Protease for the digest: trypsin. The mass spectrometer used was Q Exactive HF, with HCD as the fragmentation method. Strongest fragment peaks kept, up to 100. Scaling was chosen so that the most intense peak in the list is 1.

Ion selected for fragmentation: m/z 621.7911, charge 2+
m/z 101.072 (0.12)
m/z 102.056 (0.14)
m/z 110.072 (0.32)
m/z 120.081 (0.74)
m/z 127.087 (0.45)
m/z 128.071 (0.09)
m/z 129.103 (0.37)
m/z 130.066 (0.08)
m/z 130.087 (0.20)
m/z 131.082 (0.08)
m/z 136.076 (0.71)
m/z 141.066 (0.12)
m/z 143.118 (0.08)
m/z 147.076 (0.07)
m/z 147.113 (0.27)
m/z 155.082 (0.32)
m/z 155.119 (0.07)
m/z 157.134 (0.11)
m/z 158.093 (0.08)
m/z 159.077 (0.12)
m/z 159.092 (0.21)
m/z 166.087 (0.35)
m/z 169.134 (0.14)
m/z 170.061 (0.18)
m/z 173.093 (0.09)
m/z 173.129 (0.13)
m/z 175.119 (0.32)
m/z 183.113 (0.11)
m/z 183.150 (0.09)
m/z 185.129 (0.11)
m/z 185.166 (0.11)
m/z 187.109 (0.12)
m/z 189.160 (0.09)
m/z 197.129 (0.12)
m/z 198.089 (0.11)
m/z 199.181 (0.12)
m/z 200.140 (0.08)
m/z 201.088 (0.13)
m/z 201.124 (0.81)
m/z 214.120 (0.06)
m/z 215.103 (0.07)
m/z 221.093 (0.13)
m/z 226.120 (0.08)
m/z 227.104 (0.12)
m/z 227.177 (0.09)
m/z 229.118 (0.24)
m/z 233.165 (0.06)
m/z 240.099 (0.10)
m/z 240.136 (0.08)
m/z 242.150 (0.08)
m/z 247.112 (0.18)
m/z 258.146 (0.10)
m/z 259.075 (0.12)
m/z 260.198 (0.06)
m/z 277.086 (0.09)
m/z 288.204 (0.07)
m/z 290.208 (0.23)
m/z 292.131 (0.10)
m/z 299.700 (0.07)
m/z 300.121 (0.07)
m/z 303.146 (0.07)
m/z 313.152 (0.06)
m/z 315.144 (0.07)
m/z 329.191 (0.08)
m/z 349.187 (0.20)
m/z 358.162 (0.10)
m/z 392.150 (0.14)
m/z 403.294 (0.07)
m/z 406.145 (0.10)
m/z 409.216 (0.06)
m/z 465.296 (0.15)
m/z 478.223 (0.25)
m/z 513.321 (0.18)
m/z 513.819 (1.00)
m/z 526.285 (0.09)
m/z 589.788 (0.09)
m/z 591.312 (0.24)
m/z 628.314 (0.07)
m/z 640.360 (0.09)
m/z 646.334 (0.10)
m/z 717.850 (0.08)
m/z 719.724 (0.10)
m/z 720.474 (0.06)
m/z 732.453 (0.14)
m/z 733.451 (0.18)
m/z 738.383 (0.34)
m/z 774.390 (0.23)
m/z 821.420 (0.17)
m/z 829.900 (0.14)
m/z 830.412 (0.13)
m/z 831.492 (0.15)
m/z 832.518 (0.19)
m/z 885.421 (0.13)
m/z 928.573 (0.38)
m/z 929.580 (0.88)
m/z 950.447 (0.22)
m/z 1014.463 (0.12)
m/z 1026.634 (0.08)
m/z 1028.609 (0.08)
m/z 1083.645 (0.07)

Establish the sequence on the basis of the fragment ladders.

Neutral mass 1241.568 Da (precursor m/z 621.7911, 2+).

y ions read from the C-terminal end; the starting point is water plus a proton (19.018):
y1 175.119: +156.101 = R
y3 349.187: +174.068 = a mass that would fit S + S
y4 478.223: +129.036 = E
y5 591.312: +113.089 = L/I
y6 738.383: +147.071 = F
y7 885.421: +147.038 = M(+15.99)
y8 1014.463: +129.042 = E
From the last y ion to the whole peptide (MH+): 228.11 = tentatively D + L/I, or E + V, or M + P, order unknown

With a proton (1.007) as the starting point, the b ladder from the N-terminus reads:
b2 229.118: +228.111 = tentatively D + L/I, or E + V, or M + P, order unknown
b3 358.162: +129.044 = E

These singly charged ions give only part of the sequence: [gap 228.111]EM(ox)FLE[gap 174.068]R. Mass does not tell L from I, so L stands for either.

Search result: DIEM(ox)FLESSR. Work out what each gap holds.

228.111: DI, 228.111 by calculation
174.068: SS, 174.064 by calculation
Its calculated mass is 1241.560 Da, and the precursor gives 1241.568.

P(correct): 99%
Annotated peaks: 175.119 y1+, 349.187 y3+, 478.223 y4+, 591.312 y5+, 738.383 y6+, 885.421 y7+, 1014.463 y8+, 229.118 b2+, 358.162 b3+, 158.093 y1-NH3+, 821.420 y7-CH4SO+, 201.124 a2+, 589.788 precursor-CH4SO++, 102.056 immonium E, 120.081 immonium F